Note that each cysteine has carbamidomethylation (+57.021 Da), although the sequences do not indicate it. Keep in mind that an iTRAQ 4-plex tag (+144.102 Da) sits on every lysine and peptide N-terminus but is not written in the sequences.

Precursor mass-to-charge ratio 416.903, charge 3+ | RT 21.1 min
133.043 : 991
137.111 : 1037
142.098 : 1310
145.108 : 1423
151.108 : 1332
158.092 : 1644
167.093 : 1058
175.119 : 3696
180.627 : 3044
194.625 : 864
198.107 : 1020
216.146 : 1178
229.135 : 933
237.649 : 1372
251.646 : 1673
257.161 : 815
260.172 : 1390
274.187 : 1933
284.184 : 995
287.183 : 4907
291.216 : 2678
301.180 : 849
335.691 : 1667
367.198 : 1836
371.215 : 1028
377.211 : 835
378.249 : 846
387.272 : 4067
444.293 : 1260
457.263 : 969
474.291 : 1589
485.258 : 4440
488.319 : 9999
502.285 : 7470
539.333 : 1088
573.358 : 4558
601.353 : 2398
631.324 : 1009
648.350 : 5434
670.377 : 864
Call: RSNVCTLVR 99%
Mods: only the fixed ones; Molecular formula: C48[13C]3H93N18[15N]O15S; Monoisotopic mass: 1247.6890 Da; Share of listed intensity explained: 65%; Cleavages seen: 8 of 8; Protein match: Neutrophil elastase (ELANE, P08246); Species: Homo sapiens
Fragment matches: 133.043 imm C(cam), 145.108 intact tag, 151.108 b1^2, 158.092 y1-17, 175.119 y1, 194.625 b2^2, 251.646 b3^2, 257.161 y2-17, 274.187 y2, 301.180 b4^2, 371.215 b2-17, 387.272 y3, 474.291 a3, 485.258 b3-17, 488.319 y4, 502.285 b3, 573.358 a4, 601.353 b4, 631.324 y5-17, 648.350 y5

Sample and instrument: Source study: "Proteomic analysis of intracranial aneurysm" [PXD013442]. The material is from Homo sapiens. Conditions of this sample: material: brain vessel tissue; groups in itraq mix: control and three intracranial aneurysm subgroups (pooled). The protease here was trypsin. MS/MS on LTQ Orbitrap, fragmentation by HCD.